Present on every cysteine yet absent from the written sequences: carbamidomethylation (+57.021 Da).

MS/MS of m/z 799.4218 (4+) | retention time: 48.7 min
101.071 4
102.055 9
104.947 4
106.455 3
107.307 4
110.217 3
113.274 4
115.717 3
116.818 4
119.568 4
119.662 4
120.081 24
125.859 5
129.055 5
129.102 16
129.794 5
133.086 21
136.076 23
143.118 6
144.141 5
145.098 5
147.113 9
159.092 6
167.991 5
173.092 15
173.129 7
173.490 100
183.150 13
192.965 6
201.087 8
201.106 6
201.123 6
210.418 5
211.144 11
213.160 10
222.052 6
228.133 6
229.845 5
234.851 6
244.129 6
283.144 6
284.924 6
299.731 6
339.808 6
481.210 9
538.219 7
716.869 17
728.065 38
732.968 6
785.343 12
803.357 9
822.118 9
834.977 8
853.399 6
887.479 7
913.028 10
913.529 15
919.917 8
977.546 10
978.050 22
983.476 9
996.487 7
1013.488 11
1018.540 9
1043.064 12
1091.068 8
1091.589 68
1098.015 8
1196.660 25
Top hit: ATESGAQSAPLPMEGVDISPKQDEGVLKVIK (fairly confident)
Mods: none
Formula: C138H232N36O48S
Monoisotopic mass: 3193.6540 Da
Error: +1.3 ppm
Explained intensity: 39%
Cleavages seen: 8 of 30
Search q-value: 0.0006
Observed mass: 3193.658 Da
Fragment annotation:
- 101.071: Imm-Q
- 102.055: Imm-E
- 129.102: y1-H2O
- 145.098: a2
- 147.113: y1
- 173.092: b2
- 728.065: y20 3+
- 785.343: b9-H2O
- 803.357: b9
- 834.977: y15 2+
- 913.028: y17 2+
- 913.529: y17 2+ iso1
- 977.546: y18 2+
- 978.050: y18 2+ iso1
- 1013.488: b11
- 1043.064: y19 2+
- 1091.589: y20 2+
- 1196.660: y22 2+

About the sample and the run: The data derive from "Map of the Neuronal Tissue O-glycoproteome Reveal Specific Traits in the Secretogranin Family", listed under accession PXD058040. The material is from Homo sapiens. The sample: strain: SH-SY5Y; material: conditioned culture medium (secretome); genotype: wild type; medium: serum-free RPMI. Peptides were produced with trypsin as the protease. How were the spectra acquired? On Orbitrap Fusion, using HCD.